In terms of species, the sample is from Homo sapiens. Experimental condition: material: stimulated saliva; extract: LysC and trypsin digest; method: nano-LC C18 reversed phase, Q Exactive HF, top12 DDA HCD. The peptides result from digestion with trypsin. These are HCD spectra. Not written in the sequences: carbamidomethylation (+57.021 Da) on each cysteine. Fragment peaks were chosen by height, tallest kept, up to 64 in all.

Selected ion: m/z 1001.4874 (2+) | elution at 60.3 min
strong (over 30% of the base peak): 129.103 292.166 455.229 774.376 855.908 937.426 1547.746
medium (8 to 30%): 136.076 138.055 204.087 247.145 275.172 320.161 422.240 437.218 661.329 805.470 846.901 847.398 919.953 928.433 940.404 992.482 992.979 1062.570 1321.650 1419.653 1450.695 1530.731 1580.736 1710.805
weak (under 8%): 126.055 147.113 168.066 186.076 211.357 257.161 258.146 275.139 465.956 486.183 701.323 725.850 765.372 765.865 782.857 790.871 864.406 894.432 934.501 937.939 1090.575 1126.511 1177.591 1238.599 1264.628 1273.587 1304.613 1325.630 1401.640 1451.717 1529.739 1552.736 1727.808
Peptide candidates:
  YKYPEGSDQERQVFQK (prob. 99%)
Modifications: none
Calculated monoisotopic mass: 2000.9592 Da
Error: +0.5 ppm
Explained intensity: 80%
Bonds covered: 12 of 15
Protein match: Protein-glutamine gamma-glutamyltransferase E (TGM3, Q08188)
Position in protein: 440-455
Protein's organism: Homo sapiens
Labelled peaks: [(129.103, "y1-H2O"), (136.076, "immonium Y"), (147.113, "y1"), (247.145, "int VF"), (257.161, "y2-H2O"), (258.146, "y2-NH3"), (275.139, "b2-NH3"), (275.172, "y2"), (292.166, "b2"), (422.240, "y3"), (437.218, "b3-H2O"), (455.229, "b3"), (486.183, "int PEGSD"), (661.329, "y11++"), (725.850, "y12++"), (765.372, "y13-H2O++"), (765.865, "y13-NH3++"), (774.376, "y13++"), (790.871, "b13++"), (805.470, "y6"), (846.901, "y14-H2O++"), (847.398, "y14-NH3++"), (855.908, "y14++"), (864.406, "b14++"), (919.953, "y15++"), (928.433, "b15++"), (940.404, "b8"), (992.482, "precursor-H2O++"), (992.979, "precursor-NH3++"), (1062.570, "y8"), (1177.591, "y9"), (1264.628, "y10"), (1304.613, "y11-NH3"), (1321.650, "y11"), (1450.695, "y12"), (1529.739, "y13-H2O"), (1530.731, "y13-NH3"), (1547.746, "y13"), (1552.736, "a13"), (1580.736, "b13"), (1710.805, "y14"), (1727.808, "b14")]